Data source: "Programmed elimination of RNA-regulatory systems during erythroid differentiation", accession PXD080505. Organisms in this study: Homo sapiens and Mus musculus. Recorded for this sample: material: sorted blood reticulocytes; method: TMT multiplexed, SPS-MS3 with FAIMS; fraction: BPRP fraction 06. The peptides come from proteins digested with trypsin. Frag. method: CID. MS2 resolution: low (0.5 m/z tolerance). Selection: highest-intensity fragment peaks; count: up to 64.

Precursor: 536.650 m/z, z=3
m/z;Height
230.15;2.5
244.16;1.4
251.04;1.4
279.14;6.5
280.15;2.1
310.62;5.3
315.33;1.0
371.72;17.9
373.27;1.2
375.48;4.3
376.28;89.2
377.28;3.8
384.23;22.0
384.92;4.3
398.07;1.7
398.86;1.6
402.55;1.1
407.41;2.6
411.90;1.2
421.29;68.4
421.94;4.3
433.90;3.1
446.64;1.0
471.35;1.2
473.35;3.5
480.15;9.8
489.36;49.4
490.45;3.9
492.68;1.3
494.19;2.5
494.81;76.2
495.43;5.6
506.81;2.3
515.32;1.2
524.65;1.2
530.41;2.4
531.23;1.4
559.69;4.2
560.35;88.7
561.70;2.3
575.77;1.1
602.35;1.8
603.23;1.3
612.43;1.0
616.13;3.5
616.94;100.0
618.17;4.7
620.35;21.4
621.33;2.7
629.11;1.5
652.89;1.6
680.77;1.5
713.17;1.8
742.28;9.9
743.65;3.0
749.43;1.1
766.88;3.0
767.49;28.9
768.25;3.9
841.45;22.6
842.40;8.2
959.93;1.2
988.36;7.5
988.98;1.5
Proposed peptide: (+229.16)-GGNGNLVFMLK(+229.16), 0.99
Modified residues: a TMT 6/10/11-plex tag on the N-terminus and a TMT 6/10/11-plex tag on K11
Formula: C67[13C]8H124N16[15N]2O18S
Explained intensity: 83%
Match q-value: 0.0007
Protein's organism: Mus musculus
Order not shown by the fragments: G1-L6
Labelled peaks: y1 = 376.28 | y2 = 489.36 | y3 = 620.35 | y4 = 767.49 | y4++ = 384.23 | y5++ = 433.90 | b6 = 742.28 | b6++ = 371.72 | b7 = 841.45 | b7++ = 421.29 | b8++ = 494.81 | b9++ = 560.35 | b10++ = 616.94 | y1 isotope = 377.28 | y3 isotope = 621.33 | b7 isotope = 842.40